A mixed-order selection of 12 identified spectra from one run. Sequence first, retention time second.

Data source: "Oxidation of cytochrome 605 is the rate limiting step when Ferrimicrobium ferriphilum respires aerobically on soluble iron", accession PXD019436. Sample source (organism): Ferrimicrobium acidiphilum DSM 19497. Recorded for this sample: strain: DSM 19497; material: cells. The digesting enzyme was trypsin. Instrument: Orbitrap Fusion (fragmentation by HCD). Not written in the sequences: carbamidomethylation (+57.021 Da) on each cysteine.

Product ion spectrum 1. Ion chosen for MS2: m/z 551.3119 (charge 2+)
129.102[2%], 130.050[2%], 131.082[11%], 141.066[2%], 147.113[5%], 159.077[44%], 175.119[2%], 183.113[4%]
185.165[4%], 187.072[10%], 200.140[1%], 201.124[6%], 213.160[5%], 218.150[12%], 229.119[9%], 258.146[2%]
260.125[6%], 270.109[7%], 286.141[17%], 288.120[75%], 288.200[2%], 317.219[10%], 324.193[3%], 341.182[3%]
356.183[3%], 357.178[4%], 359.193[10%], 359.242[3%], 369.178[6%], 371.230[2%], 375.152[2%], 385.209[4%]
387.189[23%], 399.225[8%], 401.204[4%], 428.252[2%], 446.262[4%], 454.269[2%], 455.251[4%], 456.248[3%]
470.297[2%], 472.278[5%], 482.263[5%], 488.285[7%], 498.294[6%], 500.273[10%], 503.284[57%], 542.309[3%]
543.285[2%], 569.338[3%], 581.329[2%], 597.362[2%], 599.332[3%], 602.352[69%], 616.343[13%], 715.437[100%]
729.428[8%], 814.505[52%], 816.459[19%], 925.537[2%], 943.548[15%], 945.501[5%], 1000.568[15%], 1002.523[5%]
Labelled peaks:
y1	147.113
y2	218.150
y3	317.219
y4	446.262
y5	503.284
y6	602.352
y7	715.437
y8	814.505
y9	943.548
y9++	472.278
y10	1000.568
b2	159.077
b3	288.120
b4	387.189
b5	500.273
y1-H2O	129.102
y2-H2O	200.140
y2-NH3	201.124
y4-H2O	428.252
y9-H2O	925.537
b2-H2O	141.066
b3-H2O	270.109
b4-H2O	369.178
b5-H2O	482.263
b6-H2O	581.329
a2	131.082
a3	260.125
a4	359.193
precursor-H2O++	542.309
internal-VL-CO	185.165
internal-GE	187.072
internal-VL	213.160
internal-EV	229.119
internal-GEV	286.141
internal-GEVA	357.178
internal-VGEV	385.209
internal-GEVL	399.225
ID: TGEVLVGEVAK
Chance of being right: 0.99
Looks chimeric with: TGESLQEALR, 2+, precursor 552.29. Ions: y1 175.119, y3 359.242, b4 375.152, y4 488.285, y5 616.343, y6 729.428, y7 816.459, y8 945.501, y9 1002.523
Eluted at 27.0 min

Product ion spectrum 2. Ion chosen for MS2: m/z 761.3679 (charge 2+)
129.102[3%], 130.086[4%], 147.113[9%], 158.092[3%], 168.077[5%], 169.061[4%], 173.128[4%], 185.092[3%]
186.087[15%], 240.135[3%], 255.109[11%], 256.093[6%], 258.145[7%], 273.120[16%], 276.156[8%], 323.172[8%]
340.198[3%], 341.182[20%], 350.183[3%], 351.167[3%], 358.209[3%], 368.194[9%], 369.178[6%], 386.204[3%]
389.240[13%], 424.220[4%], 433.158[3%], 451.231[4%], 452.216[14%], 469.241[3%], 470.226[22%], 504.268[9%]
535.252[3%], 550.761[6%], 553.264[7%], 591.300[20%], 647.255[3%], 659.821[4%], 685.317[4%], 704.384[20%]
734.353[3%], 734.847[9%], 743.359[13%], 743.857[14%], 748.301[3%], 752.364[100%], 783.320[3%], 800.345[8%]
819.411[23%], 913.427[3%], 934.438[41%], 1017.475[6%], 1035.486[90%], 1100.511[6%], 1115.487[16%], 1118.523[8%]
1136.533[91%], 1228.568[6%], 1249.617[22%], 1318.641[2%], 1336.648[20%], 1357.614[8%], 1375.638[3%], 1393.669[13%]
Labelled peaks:
y1	147.113
y2	276.156
y3	389.240
y4	504.268
y5	591.300
y6	704.384
y7	819.411
y8	934.438
y9	1035.486
y10	1136.533
y11	1249.617
y12	1336.648
y13	1393.669
b2	186.087
b3	273.120
b4	386.204
y1-H2O	129.102
y1-NH3	130.086
y2-H2O	258.145
y9-H2O	1017.475
y10-H2O	1118.523
y12-H2O	1318.641
y12-H2O++	659.821
b2-H2O	168.077
b2-NH3	169.061
b3-H2O	255.109
b3-NH3	256.093
b4-H2O	368.194
b4-NH3	369.178
b5-H2O	469.241
b5-NH3	470.226
b7-H2O	685.317
b8-H2O	800.345
b9-H2O	913.427
b11-H2O	1115.487
b12-H2O	1228.568
b13-H2O	1357.614
a2	158.092
a4	358.209
precursor-H2O++	752.364
internal-TTDD	433.158
ID: QGSLTTDDLSDLEK
Chance of being right: 0.99
Eluted at 31.8 min

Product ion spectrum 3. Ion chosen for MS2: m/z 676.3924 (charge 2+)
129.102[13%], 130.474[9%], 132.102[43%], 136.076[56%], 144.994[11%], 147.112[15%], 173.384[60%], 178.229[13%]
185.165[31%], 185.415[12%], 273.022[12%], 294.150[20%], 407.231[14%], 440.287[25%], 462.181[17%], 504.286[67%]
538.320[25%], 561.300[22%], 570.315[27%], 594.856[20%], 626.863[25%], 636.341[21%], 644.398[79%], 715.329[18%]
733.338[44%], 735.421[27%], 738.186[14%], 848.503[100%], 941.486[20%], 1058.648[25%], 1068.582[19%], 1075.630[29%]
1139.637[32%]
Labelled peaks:
y1	147.112
y2	294.150
y3	407.231
y4	504.286
y10	1068.582
y11	1139.637
y11++	570.315
y12++	626.863
b8	735.421
b9	848.503
b11	1058.648
y1-H2O	129.102
y4-CH4SO	440.287
y11-CH4SO	1075.630
y11-CH4SO++	538.320
y11-H2O++	561.300
a2	185.165
precursor-CH4SO++	644.398
ID: VLAGGHSLIPLM(+15.99)K
Chance of being right: 0.99
Eluted at 29.9 min

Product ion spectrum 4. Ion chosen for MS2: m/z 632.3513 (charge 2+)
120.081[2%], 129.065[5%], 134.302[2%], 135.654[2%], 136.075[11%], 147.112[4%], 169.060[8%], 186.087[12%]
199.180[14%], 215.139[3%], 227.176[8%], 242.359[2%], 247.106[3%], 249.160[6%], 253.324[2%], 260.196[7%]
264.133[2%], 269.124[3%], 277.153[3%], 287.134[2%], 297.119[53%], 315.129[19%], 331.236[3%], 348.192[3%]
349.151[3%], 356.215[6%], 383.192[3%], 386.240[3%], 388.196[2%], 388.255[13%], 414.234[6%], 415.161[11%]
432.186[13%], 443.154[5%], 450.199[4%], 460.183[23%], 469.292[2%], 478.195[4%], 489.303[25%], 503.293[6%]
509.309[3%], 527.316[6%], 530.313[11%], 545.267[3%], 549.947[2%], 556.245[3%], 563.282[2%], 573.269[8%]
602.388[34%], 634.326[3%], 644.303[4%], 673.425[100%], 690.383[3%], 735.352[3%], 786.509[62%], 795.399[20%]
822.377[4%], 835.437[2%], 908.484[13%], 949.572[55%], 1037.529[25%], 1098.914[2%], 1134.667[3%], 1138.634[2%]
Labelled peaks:
y1	147.112
y2	260.196
y3	331.236
y4	388.255
y5	489.303
y6	602.388
y7	673.425
y8	786.509
y9	949.572
y11	1134.667
b3	315.129
b4	478.195
y10-H2O++	530.313
b2-H2O	169.060
b3-H2O	297.119
b4-H2O	460.183
b5-H2O	573.269
b6-H2O	644.303
a3	287.134
a4	450.199
internal-GA	129.065
internal-GQ	186.087
internal-LT	215.139
internal-YL-CO	249.160
internal-YL	277.153
internal-YLA	348.192
internal-GQY	349.151
imm(Y)	136.075
ID: EGQYLALTGALK
Chance of being right: 0.99
Looks chimeric with: LIELYESGAIR, 2+, precursor 632.35. Ions: b2 227.176, b3 356.215, y5 503.293, y7 795.399, y8 908.484, y9 1037.529
Eluted at 32.5 min

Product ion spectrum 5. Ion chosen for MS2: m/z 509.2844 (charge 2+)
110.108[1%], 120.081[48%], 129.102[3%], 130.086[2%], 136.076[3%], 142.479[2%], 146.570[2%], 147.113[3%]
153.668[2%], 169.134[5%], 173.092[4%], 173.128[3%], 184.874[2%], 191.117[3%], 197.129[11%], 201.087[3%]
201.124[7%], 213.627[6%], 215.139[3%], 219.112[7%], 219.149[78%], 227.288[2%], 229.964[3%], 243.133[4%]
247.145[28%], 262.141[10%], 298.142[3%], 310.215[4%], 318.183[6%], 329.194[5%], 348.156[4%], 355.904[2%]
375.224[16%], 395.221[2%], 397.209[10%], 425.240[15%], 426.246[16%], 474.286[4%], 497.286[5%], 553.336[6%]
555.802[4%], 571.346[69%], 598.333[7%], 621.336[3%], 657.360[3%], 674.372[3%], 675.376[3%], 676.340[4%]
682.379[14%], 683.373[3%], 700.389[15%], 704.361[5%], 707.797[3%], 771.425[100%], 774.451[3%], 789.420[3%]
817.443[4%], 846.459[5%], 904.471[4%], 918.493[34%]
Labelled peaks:
y1	147.113
y2	262.141
y3	375.224
y5	571.346
y6	700.389
y7	771.425
y8	918.493
b2	247.145
b3	318.183
y1-H2O	129.102
y1-NH3	130.086
y5-H2O	553.336
y6-H2O	682.379
a2	219.149
internal-PV-CO	169.134
internal-AE-CO	173.092
internal-FA-CO	191.117
internal-PV	197.129
internal-AE	201.087
internal-FA	219.112
internal-AEP	298.142
internal-PVI	310.215
internal-FAE	348.156
internal-AEPV	397.209
internal-PVID	425.240
imm(F)	120.081
ID: VFAEPVIDK
Chance of being right: 0.99
Eluted at 27.5 min

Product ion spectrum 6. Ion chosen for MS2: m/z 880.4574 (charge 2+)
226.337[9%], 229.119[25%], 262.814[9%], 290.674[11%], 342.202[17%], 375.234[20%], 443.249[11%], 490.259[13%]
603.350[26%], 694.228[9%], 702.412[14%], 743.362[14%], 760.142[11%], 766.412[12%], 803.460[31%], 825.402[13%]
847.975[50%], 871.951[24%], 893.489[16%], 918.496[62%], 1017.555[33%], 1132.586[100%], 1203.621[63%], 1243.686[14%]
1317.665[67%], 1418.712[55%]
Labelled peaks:
y3	375.234
y4	490.259
y5	603.350
y6	702.412
y7	803.460
y8	918.496
y9	1017.555
y10	1132.586
y11	1203.621
y12	1317.665
y13	1418.712
y14++	766.412
b2	229.119
b3	342.202
b4	443.249
b7	743.362
b8-NH3	825.402
precursor-NH3++	871.951
ID: VELTNADVDTVIDSIR
Chance of being right: 0.99
Eluted at 39.8 min

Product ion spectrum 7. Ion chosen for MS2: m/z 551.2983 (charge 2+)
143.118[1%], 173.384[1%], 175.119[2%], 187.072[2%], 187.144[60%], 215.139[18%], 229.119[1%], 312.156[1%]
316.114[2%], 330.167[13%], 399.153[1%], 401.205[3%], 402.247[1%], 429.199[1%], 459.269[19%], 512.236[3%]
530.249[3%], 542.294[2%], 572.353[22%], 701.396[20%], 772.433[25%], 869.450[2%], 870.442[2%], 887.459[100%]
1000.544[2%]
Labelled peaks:
y1	175.119
y3	402.247
y4	459.269
y5	572.353
y6	701.396
y7	772.433
y8	887.459
y9	1000.544
b2	215.139
b3	330.167
b4	401.205
b5	530.249
y8-H2O	869.450
y8-NH3	870.442
b3-H2O	312.156
b5-H2O	512.236
a2	187.144
precursor-H2O++	542.294
internal-DA	187.072
internal-LD	229.119
internal-DAE	316.114
internal-LDAE	429.199
ID: TLDAELGNLR
Chance of being right: 0.99
Eluted at 30.3 min

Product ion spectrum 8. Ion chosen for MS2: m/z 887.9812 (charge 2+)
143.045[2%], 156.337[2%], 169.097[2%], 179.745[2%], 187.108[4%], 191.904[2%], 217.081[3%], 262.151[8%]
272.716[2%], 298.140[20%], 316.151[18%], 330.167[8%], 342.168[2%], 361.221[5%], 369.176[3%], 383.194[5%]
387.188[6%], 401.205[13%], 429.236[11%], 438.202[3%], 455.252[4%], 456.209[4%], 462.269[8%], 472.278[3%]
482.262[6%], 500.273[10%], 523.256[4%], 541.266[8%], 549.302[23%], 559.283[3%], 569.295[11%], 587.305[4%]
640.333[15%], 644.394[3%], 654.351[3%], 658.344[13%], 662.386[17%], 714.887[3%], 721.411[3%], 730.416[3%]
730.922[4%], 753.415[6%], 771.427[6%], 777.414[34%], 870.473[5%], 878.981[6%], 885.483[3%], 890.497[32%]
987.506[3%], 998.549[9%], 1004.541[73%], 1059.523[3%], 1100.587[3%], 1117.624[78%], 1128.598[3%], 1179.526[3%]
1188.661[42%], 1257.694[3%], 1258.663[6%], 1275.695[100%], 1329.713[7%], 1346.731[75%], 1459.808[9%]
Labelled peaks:
y2	262.151
y3	361.221
y4	462.269
y5	549.302
y6	662.386
y7	777.414
y8	890.497
y9	1004.541
y10	1117.624
y11	1188.661
y12	1275.695
y13	1346.731
y14	1459.808
y14++	730.416
b2	187.108
b3	316.151
b4	429.236
b5	500.273
b6	587.305
b7	658.344
b8	771.427
b10	998.549
y9-NH3	987.506
y12-H2O	1257.694
y12-NH3	1258.663
y13-NH3	1329.713
y14-H2O++	721.411
b2-H2O	169.097
b3-H2O	298.140
b5-H2O	482.262
b6-H2O	569.295
b7-H2O	640.333
b8-H2O	753.415
a5	472.278
precursor-H2O++	878.981
internal-SE	217.081
internal-SEI	330.167
internal-SEIA	401.205
y14++ M+1	730.922
ID: VSEIASALNLDISTVSR
Chance of being right: 0.99
Eluted at 42.1 min

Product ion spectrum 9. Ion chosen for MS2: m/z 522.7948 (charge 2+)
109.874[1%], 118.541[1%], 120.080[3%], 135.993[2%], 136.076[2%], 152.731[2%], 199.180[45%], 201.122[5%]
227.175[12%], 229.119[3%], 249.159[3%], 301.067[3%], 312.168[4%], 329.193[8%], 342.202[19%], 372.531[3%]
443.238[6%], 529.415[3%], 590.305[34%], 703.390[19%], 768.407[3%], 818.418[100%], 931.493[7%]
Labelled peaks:
y3	329.193
y4	443.238
y5	590.305
y6	703.390
y7	818.418
y8	931.493
b2	227.175
b3	342.202
y3-NH3	312.168
a2	199.180
internal-ID-CO	201.122
internal-ID	229.119
imm(F)	120.080
ID: LIDIFNPGR
Chance of being right: 0.99
Eluted at 37.4 min

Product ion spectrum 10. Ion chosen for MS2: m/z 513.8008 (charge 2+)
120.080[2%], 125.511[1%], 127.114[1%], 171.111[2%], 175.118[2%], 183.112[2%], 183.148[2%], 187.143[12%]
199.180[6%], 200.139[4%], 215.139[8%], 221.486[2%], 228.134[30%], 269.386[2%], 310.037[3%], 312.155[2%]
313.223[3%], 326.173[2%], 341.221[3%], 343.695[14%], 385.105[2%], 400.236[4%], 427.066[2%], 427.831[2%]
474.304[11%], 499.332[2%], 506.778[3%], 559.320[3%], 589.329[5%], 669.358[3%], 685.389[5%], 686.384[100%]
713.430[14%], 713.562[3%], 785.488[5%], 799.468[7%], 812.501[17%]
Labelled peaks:
y1	175.118
y4	474.304
y5	589.329
y6	686.384
y6++	343.695
y7	799.468
y7++	400.236
b3	228.134
b4	341.221
y6-NH3	669.358
a3	200.139
a4	313.223
internal-GL	171.111
internal-PDV	312.155
internal-LPD	326.173
ID: GGLLPDVLSR
Chance of being right: 0.99
Eluted at 34.8 min

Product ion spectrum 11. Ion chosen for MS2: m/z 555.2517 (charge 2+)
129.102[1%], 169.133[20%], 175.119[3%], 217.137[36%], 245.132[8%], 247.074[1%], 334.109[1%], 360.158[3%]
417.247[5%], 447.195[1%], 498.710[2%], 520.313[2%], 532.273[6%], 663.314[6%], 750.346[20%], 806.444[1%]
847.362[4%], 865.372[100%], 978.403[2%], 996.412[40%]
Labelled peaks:
y1	175.119
y3	417.247
y4	532.273
y5	663.314
y6	750.346
y7	865.372
y8	996.412
y8++	498.710
b2	245.132
b3	360.158
b4	447.195
y7-H2O	847.362
y8-H2O	978.403
a2	217.137
internal-MD	247.074
internal-MDS	334.109
ID: IMDSMDLER
Chance of being right: 0.99
Eluted at 28.1 min

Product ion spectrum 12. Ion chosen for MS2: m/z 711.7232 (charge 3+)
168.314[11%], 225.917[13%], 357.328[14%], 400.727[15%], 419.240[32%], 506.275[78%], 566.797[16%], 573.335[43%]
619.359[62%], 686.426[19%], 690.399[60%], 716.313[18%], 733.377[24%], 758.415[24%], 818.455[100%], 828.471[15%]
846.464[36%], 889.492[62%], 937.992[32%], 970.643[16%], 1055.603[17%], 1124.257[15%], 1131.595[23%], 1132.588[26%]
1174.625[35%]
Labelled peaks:
y3	419.240
y4	506.275
y5	619.359
y6	690.399
y7	818.455
y8	889.492
y11	1174.625
b7	733.377
b8	846.464
b11	1131.595
y7-H2O++	400.727
ID: TSKDSLTILGDLAQAISPFR
Chance of being right: 0.99
Eluted at 47.7 min